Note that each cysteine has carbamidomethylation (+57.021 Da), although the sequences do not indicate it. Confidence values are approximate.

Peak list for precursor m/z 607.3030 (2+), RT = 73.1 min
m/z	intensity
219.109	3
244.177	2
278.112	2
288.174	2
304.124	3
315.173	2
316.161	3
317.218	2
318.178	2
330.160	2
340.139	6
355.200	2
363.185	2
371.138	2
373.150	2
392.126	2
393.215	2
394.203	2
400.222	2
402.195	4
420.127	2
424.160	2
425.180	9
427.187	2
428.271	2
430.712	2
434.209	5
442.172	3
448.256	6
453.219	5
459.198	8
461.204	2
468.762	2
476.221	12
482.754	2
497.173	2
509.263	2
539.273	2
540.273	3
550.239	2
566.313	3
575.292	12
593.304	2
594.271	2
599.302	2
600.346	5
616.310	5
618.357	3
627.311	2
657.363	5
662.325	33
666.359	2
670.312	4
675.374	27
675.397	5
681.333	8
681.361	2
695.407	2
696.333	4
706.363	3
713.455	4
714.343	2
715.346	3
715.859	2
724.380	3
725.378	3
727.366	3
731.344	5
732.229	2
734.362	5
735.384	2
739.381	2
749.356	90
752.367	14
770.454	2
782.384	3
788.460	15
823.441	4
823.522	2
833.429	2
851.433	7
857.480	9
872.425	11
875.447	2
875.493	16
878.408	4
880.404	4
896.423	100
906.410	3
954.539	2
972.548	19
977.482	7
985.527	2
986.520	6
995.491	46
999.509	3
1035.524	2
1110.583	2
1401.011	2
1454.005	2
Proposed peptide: AFVFSSVWDR [very high]
Precursor mass error: -1.1 ppm
Explained intensity: 48%
Backbone bonds with an ion: 6 of 9
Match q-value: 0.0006
Protein match: CMP/dCMP-type deaminase domain-containing protein (A0A8K9V9G2)
Residues: 148-157
Stretches of unproven order: A1-F2, W8-R10
Annotation:
m/z 896.42: y7
m/z 749.36: y6
m/z 995.49: y8
m/z 662.33: y5
m/z 575.29: y4
m/z 476.22: y3
m/z 459.20: y3-NH3
m/z 977.48: y8-H2O
m/z 731.34: y6-H2O
m/z 878.41: y7-H2O
m/z 219.11: b2
m/z 318.18: b3

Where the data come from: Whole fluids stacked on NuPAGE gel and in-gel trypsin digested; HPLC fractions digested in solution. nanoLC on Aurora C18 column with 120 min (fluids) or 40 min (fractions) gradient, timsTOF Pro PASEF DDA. The proteins had been digested by trypsin. Spectrometer: timsTOF Pro.